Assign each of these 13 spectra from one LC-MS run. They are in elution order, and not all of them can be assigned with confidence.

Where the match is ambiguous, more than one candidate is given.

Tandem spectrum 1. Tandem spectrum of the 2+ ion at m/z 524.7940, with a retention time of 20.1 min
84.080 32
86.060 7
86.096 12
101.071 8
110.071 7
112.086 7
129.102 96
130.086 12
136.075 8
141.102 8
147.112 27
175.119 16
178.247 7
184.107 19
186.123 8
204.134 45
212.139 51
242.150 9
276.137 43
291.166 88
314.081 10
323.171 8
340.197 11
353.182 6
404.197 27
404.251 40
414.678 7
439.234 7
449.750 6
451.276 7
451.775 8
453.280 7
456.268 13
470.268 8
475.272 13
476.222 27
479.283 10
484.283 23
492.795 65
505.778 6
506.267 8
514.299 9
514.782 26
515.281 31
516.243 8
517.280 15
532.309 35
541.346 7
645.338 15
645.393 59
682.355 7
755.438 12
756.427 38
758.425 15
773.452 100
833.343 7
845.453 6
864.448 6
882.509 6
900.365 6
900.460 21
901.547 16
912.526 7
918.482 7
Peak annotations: imm(K-NH3) = 84.08, imm(L/I) = 86.10, imm(Q) = 101.07, y1-H2O = 129.10, y1-NH3 = 130.09, y1 = 147.11, y2-H2O = 186.12, y2 = 204.13, b2-CH4SO = 212.14, internal QI = 242.15, b2 = 276.14, y3 = 291.17, b5(2+) = 323.17, b3-CH4SO = 340.20, b3 = 404.20, y4 = 404.25, y8(2+) = 451.28, y8(2+) isotope = 451.78, b4-CH4SO = 453.28, precursor-CH4SO(2+) = 492.80, y5-H2O = 514.30, y5-NH3 = 515.28, b4 = 517.28, y5 = 532.31, b5 = 645.34, y6 = 645.39, y7-H2O = 755.44, y7-NH3 = 756.43, b6 = 758.43, y7 = 773.45, b7 = 845.45, y8 = 901.55
Putative peptide: M[Oxidation]KQIQISGK (almost certain)
Molecular formula: C44H81N13O14S; Explained intensity: 74%; Protein: Large ribosomal subunit protein bL25 (rplY, A0A2M8TU77); Residues the ladder does not order: none

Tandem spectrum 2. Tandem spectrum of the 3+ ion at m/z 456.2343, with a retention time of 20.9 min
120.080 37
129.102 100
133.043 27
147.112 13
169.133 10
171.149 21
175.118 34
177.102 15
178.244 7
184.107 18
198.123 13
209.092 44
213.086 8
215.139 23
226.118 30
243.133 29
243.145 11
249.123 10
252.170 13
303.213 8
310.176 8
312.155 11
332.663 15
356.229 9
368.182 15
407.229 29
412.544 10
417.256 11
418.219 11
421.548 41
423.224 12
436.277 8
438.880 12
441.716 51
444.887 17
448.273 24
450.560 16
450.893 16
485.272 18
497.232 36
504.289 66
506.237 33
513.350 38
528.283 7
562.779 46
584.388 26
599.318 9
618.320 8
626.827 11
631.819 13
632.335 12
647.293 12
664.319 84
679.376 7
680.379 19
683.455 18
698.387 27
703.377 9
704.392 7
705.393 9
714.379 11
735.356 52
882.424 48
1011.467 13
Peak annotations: imm(F) = 120.08, imm(C(cam)) = 133.04, y1 = 175.12, internal LE-CO = 215.14, b2-NH3 = 226.12, internal LE = 243.13, b2 = 243.15, y2 = 303.21, y5(2+) = 332.66, b3 = 356.23, y6(2+) = 368.18, y3 = 417.26, y10(3+) = 418.22, y7(2+) = 441.72, precursor-NH3(3+) = 450.56, precursor-NH3(3+) isotope = 450.89, b4 = 485.27, y8-H2O(2+) = 497.23, y4 = 504.29, y8(2+) = 506.24, y9(2+) = 562.78, y10-NH3(2+) = 618.32, y10(2+) = 626.83, b5 = 632.34, y5-NH3 = 647.29, y5 = 664.32, b6 = 703.38, y6 = 735.36, y7 = 882.42, y8 = 1011.47
Putative peptide: NKLEFAC[Carbamidomethyl]SNKR (almost certain)
Molecular formula: C57H95N19O18S; Explained intensity: 55%; Residues the ladder does not order: none

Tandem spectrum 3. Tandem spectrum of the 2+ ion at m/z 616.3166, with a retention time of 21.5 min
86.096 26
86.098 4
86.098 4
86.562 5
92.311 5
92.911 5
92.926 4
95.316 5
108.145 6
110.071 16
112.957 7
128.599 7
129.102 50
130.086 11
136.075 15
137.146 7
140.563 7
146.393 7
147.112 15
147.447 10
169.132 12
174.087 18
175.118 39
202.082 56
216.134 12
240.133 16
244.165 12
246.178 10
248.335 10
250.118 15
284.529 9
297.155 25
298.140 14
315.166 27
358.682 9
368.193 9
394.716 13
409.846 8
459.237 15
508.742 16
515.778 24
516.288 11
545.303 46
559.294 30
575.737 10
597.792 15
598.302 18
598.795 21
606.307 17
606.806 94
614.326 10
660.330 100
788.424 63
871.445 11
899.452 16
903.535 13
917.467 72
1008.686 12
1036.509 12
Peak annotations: imm(L/I) = 86.10, a2 = 174.09, y1 = 175.12, b2 = 202.08, b3-H2O = 297.16, b3-NH3 = 298.14, b3 = 315.17, y7(2+) = 394.72, y8(2+) = 459.24, y9(2+) = 515.78, y5 = 545.30, y10(2+) = 559.29, y6 = 660.33, y7 = 788.42, y8-H2O = 899.45, y8 = 917.47
Putative peptide: NSIEKDGALER (almost certain)
Molecular formula: C50H86N16O20; Explained intensity: 51%; Residues the ladder does not order: G7-E10

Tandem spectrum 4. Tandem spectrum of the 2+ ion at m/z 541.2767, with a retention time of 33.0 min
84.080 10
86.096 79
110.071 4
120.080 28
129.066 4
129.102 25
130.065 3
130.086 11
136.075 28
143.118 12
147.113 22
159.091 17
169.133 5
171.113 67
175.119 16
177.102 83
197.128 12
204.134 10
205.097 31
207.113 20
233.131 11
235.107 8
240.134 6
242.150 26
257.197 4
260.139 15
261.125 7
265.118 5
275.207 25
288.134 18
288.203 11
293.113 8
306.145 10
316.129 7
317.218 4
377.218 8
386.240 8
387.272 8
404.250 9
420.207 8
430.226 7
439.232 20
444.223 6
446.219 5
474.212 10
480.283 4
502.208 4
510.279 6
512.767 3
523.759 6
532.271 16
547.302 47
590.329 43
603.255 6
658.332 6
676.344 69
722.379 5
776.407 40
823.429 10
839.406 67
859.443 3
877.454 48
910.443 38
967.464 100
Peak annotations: imm(K-NH3) = 84.08, imm(F) = 120.08, y1-H2O = 129.10, y1-NH3 = 130.09, y1 = 147.11, imm(W) = 159.09, a2 = 177.10, b2 = 205.10, y2-H2O = 257.20, y2 = 275.21, b3-H2O = 288.13, b3 = 306.15, y3-H2O = 386.24, y3 = 404.25, y6-H2O(2+) = 430.23, y6(2+) = 439.23, internal WEK = 444.22, b4-H2O = 474.21, internal WWE = 502.21, y7(2+) = 512.77, precursor-H2O(2+) = 532.27, y4 = 590.33, internal TWWE = 603.26, y5 = 776.41, y6-H2O = 859.44, y6 = 877.45
Putative peptide: GFTWWEKK (almost certain)
Molecular formula: C54H72N12O12; Explained intensity: 40%; Protein: Fimbrillin family protein (PIOMA14_I_0379, A0A0S3UHL0); Residues the ladder does not order: none
Apparently also in the isolation window: LGAYEC[Carbamidomethyl]VIR (2+), giving b2 = 171.11, y1 = 175.12, b3 = 242.15, y2 = 288.20, y3 = 387.27, y4 = 547.30, y5 = 676.34, y6 = 839.41, y7 = 910.44, y8 = 967.46

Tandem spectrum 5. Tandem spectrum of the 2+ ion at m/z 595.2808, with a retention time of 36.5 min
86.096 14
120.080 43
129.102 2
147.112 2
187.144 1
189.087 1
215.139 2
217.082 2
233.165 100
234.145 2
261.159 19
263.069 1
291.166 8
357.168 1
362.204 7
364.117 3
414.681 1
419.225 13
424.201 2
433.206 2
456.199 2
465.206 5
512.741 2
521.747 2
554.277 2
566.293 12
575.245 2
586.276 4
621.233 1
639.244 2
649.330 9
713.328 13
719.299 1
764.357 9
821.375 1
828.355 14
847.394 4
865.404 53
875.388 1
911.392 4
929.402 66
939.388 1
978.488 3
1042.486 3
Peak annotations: imm(L/I) = 86.10, imm(F) = 120.08, y1-H2O = 129.10, y1 = 147.11, internal IT-CO = 187.14, internal TD-CO = 189.09, internal IT = 215.14, internal TD = 217.08, a2 = 233.17, y2 = 234.15, b2 = 261.16, internal DM[Oxidation] = 263.07, y3 = 291.17, y7(2+) = 357.17, b3 = 362.20, internal TDM[Oxidation] = 364.12, y8(2+) = 414.68, y5 = 419.23, y9-CH4SO(2+) = 433.21, y9-H2O(2+) = 456.20, y9(2+) = 465.21, y10-H2O(2+) = 512.74, y10(2+) = 521.75, y6 = 566.29, precursor-H2O(2+) = 586.28, y7-CH4SO = 649.33, y7 = 713.33, y8-CH4SO = 764.36, b7 = 828.36, y9-CH4SO = 865.40, y9-H2O = 911.39, y9 = 929.40, y10-CH4SO = 978.49, y10 = 1042.49
Putative peptide: FITDM[Oxidation]FGAGSK (almost certain)
Molecular formula: C53H80N12O17S; Explained intensity: 96%; Residues the ladder does not order: none

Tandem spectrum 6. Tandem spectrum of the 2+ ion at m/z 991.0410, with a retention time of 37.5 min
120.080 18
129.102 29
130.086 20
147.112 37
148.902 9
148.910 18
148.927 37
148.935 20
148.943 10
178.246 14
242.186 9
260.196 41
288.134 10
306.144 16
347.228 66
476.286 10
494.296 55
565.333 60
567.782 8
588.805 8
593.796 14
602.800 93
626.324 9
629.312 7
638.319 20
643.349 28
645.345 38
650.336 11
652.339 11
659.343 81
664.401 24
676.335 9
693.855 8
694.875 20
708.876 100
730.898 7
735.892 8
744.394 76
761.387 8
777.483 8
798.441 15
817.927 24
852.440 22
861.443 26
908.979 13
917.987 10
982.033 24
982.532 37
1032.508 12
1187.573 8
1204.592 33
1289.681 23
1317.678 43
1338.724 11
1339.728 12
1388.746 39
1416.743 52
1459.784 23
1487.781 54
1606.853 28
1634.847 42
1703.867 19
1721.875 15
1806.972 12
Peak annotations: imm(F) = 120.08, y1-H2O = 129.10, y1-NH3 = 130.09, y1 = 147.11, y2-H2O = 242.19, y2 = 260.20, internal AFS-H2O = 288.13, internal AFS = 306.14, y3 = 347.23, y4-H2O = 476.29, y4 = 494.30, y5 = 565.33, b10-H2O(2+) = 593.80, b10(2+) = 602.80, b5-NH3 = 626.32, b5 = 643.35, b11-H2O(2+) = 650.34, b11(2+) = 659.34, y6 = 664.40, b12(2+) = 708.88, b13(2+) = 744.39, y7 = 777.48, y14(2+) = 798.44, b14(2+) = 817.93, b15-H2O(2+) = 852.44, b15(2+) = 861.44, b16-H2O(2+) = 908.98, b16(2+) = 917.99, precursor-H2O(2+) = 982.03, precursor-NH3(2+) = 982.53, b8 = 1032.51, b10-NH3 = 1187.57, b10 = 1204.59, a11 = 1289.68, b11 = 1317.68, y12 = 1338.72, y12 isotope = 1339.73, a12 = 1388.75, b12 = 1416.74, a13 = 1459.78, b13 = 1487.78, a14 = 1606.85, b14 = 1634.85, b15-H2O = 1703.87, b15 = 1721.88
Putative peptide: KQETRPYETAIVAFSLK (almost certain)
Molecular formula: C90H145N23O27; Explained intensity: 84%; Residues the ladder does not order: K1-E3, T4-R5, P6-E8, T9-A10

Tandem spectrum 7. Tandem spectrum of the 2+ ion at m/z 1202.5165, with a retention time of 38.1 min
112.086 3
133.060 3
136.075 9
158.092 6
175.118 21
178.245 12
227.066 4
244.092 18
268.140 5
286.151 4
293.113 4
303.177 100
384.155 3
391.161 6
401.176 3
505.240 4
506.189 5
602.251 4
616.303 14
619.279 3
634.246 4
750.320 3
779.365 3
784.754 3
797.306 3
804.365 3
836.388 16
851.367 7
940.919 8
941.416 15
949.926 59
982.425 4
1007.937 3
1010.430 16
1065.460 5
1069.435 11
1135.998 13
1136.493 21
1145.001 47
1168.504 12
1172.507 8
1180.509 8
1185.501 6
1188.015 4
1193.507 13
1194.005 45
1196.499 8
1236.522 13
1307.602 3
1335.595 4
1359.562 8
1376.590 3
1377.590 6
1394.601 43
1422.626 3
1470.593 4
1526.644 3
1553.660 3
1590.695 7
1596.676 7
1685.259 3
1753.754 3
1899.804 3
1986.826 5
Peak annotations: imm(R-NH3) = 112.09, imm(Y) = 136.08, y1-NH3 = 158.09, y1 = 175.12, b2-NH3 = 227.07, b2 = 244.09, y3-NH3 = 286.15, y3 = 303.18, b3 = 391.16, y4-NH3 = 401.18, y5 = 505.24, b4 = 506.19, y6-NH3 = 602.25, y6 = 619.28, b5 = 634.25, y7 = 750.32, b6 = 797.31, y15(2+) = 804.37, y8 = 851.37, y17-H2O(2+) = 940.92, y17-H2O(2+) isotope = 941.42, y17(2+) = 949.93, b8 = 1010.43, y10 = 1069.44, y20-H2O(2+) = 1136.00, y20-NH3(2+) = 1136.49, y20(2+) = 1145.00, y11 = 1168.50, precursor-H2O(2+) = 1193.51, precursor-NH3(2+) = 1194.01, b10 = 1236.52, a11 = 1307.60, b11 = 1335.60, y13-H2O = 1376.59, y13 = 1394.60, b12 = 1422.63, b13 = 1553.66, y15-NH3 = 1590.70, y16-NH3 = 1753.75, b16 = 1899.80, b17 = 1986.83
Putative peptide: DQFDQYGRPEVSMTMNSDGAR (almost certain)
Molecular formula: C98H150N30O37S2; Explained intensity: 80%; Residues the ladder does not order: G7-R8, P9-E10, G19-A20

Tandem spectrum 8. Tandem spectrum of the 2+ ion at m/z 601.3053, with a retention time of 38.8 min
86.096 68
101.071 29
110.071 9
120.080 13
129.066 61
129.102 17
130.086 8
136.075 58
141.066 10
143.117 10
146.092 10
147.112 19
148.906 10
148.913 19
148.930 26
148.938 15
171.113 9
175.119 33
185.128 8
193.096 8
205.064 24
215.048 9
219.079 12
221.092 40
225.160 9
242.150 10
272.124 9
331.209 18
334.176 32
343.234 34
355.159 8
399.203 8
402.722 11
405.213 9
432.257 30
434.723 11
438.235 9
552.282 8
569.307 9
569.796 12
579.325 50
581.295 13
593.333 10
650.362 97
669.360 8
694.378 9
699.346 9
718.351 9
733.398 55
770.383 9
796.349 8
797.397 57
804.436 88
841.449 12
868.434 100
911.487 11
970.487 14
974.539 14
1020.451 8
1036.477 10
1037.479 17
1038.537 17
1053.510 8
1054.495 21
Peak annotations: imm(L/I) = 86.10, imm(F) = 120.08, imm(Y) = 136.08, internal GI-CO = 143.12, internal GI = 171.11, y1 = 175.12, internal IA = 185.13, a2 = 193.10, internal AM[Oxidation] = 219.08, b2 = 221.09, internal GIA = 242.15, y3 = 331.21, b3 = 334.18, y7(2+) = 399.20, y8-CH4SO(2+) = 402.72, b4 = 405.21, y4 = 432.26, y8(2+) = 434.72, precursor-CH4SO(2+) = 569.31, y5 = 579.33, y6 = 650.36, y7-CH4SO = 733.40, y7 = 797.40, y8-CH4SO = 804.44, y8 = 868.43, y10-CH4SO = 974.54, y10 = 1038.54
Putative peptide: YGIAM[Oxidation]AFTGVR (almost certain)
Molecular formula: C54H84N14O15S; Explained intensity: 62%; Residues the ladder does not order: G9-V10
Apparently also in the isolation window: AC[Carbamidomethyl]EFLGVDYK (2+), giving y1 = 147.11, y5 = 581.30, y6 = 694.38, y7 = 841.45, y8 = 970.49

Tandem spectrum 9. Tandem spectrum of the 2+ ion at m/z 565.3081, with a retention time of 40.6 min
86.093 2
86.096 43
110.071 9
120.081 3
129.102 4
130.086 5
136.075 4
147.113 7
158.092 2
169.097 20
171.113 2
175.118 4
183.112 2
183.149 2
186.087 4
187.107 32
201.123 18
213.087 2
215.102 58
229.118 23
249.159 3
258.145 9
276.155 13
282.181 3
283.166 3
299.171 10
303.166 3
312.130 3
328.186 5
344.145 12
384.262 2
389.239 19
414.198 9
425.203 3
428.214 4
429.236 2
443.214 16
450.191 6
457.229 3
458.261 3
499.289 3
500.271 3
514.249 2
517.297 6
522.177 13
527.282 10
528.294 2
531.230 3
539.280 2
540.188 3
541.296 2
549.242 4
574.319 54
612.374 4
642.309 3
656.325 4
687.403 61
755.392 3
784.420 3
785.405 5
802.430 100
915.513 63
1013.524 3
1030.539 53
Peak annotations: imm(L/I) = 86.10, y1-H2O = 129.10, y1-NH3 = 130.09, y1 = 147.11, internal GQ-CO = 158.09, internal LG = 171.11, internal GQ = 186.09, a2 = 187.11, internal DI-CO = 201.12, b2 = 215.10, internal DI = 229.12, y2-H2O = 258.15, y2 = 276.16, internal LGQ = 299.17, b3 = 328.19, internal DID = 344.15, y3 = 389.24, internal DLGQ = 414.20, b4-H2O = 425.20, internal GQIE = 428.21, b4 = 443.21, internal DIDL = 457.23, y8(2+) = 458.26, y4-H2O = 499.29, y4-NH3 = 500.27, y4 = 517.30, y5 = 574.32, y6 = 687.40, y7-H2O = 784.42, y7-NH3 = 785.41, y7 = 802.43, y8 = 915.51, y9 = 1030.54
Putative peptide: VDIDLGQIEK (almost certain)
Molecular formula: C49H84N12O18; Explained intensity: 83%; Protein: Glutamine--fructose-6-phosphate aminotransferase [isomerizing] (glmS, A0A1P8JKJ2); Residues the ladder does not order: none

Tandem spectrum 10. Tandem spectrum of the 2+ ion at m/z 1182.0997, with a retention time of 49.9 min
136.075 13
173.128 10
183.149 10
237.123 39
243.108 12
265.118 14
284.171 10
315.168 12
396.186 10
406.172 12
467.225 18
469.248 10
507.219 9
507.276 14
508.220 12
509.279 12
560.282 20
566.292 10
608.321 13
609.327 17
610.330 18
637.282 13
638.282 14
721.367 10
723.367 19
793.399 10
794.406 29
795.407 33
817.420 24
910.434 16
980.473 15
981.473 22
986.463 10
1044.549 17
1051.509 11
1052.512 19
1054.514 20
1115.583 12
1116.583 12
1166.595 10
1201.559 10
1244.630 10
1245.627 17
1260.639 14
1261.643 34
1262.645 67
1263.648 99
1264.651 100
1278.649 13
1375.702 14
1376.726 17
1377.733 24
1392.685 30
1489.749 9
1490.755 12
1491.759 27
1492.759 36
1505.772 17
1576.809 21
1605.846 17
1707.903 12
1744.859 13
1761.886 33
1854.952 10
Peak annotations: imm(Y) = 136.08, a2 = 173.13, y2 = 284.17, b3 = 315.17, y3-NH3 = 396.19, y4 = 560.28, y7 = 817.42, y9 = 1044.55, y10 = 1115.58, y10 isotope = 1116.58, y11-H2O = 1260.64, y11 = 1278.65, y12 = 1392.69, y13 = 1505.77, y14 = 1576.81, y16-NH3 = 1744.86, y16 = 1761.89
Putative peptide: SLNSTVGQAINYANLGSIFEHK (more likely than not); alternatively SLNSTVGQAINYANIGSIFEHK (less likely)
The I/L forms fit the peaks equally well.

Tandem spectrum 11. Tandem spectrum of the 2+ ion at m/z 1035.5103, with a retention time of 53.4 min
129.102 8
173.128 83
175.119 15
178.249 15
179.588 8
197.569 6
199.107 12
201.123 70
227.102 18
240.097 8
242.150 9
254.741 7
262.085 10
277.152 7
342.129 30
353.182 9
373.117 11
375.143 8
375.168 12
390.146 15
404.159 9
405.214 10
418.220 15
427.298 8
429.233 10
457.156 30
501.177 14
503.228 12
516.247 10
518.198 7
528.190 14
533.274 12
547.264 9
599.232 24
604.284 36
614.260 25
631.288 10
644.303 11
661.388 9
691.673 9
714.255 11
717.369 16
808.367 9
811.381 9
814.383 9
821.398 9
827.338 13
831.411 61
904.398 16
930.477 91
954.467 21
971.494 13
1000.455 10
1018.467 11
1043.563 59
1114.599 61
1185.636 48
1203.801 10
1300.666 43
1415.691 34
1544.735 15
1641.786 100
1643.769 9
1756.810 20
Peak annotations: a2 = 173.13, y1 = 175.12, internal PE-CO = 199.11, b2 = 201.12, internal PE = 227.10, internal DPE = 342.13, y3 = 418.22, b4 = 429.23, internal DPED = 457.16, internal PEDDA = 528.19, y4 = 547.26, internal PEDDAA = 599.23, y5 = 604.28, y6 = 717.37, y7-NH3 = 814.38, y15(2+) = 821.40, y7 = 831.41, y8 = 930.48, y9 = 1043.56, y10 = 1114.60, y11 = 1185.64, y12 = 1300.67, y13 = 1415.69, y14 = 1544.74, y15 = 1641.79, y16 = 1756.81
Putative peptide: TVLDPEDDAAIVNLGEGWR (almost certain)
Molecular formula: C90H140N24O32; Explained intensity: 69%; Residues the ladder does not order: T1-V2, G17-W18

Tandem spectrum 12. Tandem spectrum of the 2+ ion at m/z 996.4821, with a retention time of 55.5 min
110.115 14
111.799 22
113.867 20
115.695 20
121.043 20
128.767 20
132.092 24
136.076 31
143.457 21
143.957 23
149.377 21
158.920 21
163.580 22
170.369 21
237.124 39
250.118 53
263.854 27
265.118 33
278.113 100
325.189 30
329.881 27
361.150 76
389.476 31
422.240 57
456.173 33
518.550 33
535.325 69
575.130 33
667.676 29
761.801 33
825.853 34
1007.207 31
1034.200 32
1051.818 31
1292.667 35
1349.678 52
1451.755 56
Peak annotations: imm(Y) = 136.08, a2 = 250.12, b2 = 278.11, b3-H2O = 361.15, y3 = 422.24, y4 = 535.33, y11 = 1292.67
Putative peptide: NYTYTGTDAIDEIIFQK (about even); alternatively NYTYTGTDAIDEILFQK (about even)
The I/L forms fit the peaks equally well.

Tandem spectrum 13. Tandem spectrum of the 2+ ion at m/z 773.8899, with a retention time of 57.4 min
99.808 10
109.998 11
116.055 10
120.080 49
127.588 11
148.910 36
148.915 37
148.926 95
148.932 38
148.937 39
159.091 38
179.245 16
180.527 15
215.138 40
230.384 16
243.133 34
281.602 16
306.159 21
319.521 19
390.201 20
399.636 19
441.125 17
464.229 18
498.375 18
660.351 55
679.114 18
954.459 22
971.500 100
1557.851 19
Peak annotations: imm(F) = 120.08, imm(W) = 159.09, a2 = 215.14, b2 = 243.13, b3 = 390.20, y3 = 464.23, y5 = 660.35, y8 = 971.50
Putative peptide: EIFWPDVPVWMK (highly likely)
Molecular formula: C77H107N15O17S; Explained intensity: 41%; Protein: ATP synthase subunit a (atpB, A0A2D3L3Z4); Residues the ladder does not order: E1-I2, P5-V7, P8-V9, W10-K12

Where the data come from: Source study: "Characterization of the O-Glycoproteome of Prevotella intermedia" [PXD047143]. The specimen is from Prevotella intermedia ATCC 25611 = DSM 20706. Cells lysed and fractionated; SDS-PAGE into 12 gel segments, in-gel trypsin digestion; Dionex UHPLC with Orbitrap Fusion Lumos, FAIMS, HCD/CID/ETD/EThcD. Recorded for this sample: strain: ATCC 25611. Protease used: trypsin. Instrument | Orbitrap Fusion Lumos.